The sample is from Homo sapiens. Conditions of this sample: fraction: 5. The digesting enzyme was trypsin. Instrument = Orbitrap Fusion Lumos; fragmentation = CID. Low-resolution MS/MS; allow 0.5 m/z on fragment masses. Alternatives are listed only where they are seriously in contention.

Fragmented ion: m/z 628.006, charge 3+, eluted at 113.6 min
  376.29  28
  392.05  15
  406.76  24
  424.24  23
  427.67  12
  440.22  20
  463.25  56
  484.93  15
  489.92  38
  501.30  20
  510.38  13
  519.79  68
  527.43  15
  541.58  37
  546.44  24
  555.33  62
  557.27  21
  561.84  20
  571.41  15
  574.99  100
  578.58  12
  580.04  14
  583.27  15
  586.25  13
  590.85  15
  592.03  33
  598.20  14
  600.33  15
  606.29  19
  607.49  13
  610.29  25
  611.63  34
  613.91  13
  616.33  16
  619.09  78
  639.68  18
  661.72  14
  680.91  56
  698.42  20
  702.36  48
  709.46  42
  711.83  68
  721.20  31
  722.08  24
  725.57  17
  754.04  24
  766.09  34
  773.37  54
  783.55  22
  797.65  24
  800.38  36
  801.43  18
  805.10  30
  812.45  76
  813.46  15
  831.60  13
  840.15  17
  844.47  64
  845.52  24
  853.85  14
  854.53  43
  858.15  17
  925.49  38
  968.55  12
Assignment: [TMT6plex]-EAAPVDLLAAFDGHAR
Probability correct: 99%
Alternative assignments: none in contention
Mods: a TMT 6/10/11-plex tag on the N-terminus
Formula: C81[13C]4H133N22[15N]O25
Calculated monoisotopic mass: 1880.9948 Da
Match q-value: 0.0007
Organism: Homo sapiens
Measured neutral mass: 1880.996 Da
Residues whose order the peaks leave open: E1-A3, P4-D6, G13-A15
Peaks accounted for:
* 440.22 = y4
* 555.33 = y5
* 702.36 = y6
* 773.37 = y7
* 844.47 = y8
* 501.30 = b3
* 812.45 = b6
* 925.49 = b7
* 519.79 = b8^2
* 590.85 = b10^2
* 854.53 = b15^2
* 813.46 = b6+i
* 845.52 = y8+i